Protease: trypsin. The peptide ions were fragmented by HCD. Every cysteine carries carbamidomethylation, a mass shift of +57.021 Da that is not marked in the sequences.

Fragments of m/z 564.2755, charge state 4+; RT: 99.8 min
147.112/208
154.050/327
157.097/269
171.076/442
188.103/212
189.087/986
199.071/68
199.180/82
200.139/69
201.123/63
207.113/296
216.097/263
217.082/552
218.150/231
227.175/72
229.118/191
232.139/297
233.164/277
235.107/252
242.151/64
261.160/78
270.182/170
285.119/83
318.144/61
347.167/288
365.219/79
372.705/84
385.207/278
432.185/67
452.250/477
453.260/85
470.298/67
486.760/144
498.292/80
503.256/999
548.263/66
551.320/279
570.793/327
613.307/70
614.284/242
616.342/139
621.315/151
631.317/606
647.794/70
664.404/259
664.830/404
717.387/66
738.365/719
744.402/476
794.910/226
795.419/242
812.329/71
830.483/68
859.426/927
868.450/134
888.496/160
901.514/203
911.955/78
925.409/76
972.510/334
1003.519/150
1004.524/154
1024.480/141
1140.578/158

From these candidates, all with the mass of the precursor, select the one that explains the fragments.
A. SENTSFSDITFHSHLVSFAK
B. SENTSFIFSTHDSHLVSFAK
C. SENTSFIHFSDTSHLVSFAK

Candidate B. Match counts for b and y ions: 11 for A, 17 for B and 12 for C.

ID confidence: 99%
Peak labels: 189.09 is a2 | 859.43 is y15-H2O++ | 738.37 is y13++ | 217.08 is b2 | 452.25 is y4 | 664.83 is y12++ | 570.79 is y10++ | 207.11 is int(SF-CO) | 551.32 is y5 | 233.16 is int(FI-CO) | 216.10 is int(NT) | 664.40 is y6 | 235.11 is int(SF) | 795.42 is y14++ M+1 | 218.15 is y2 | 794.91 is y14++ | 188.10 is int(NT-CO) | 147.11 is y1 | 888.50 is y8 | 1140.58 is y10 | 1004.52 is y9 M+1 | 621.32 is y11++ | 1003.52 is y9 | 868.45 is y15++ | 365.22 is y3 | 261.16 is int(FI) | 911.96 is y16++ | 200.14 is y2-H2O | 199.07 is b2-H2O | 201.12 is y2-NH3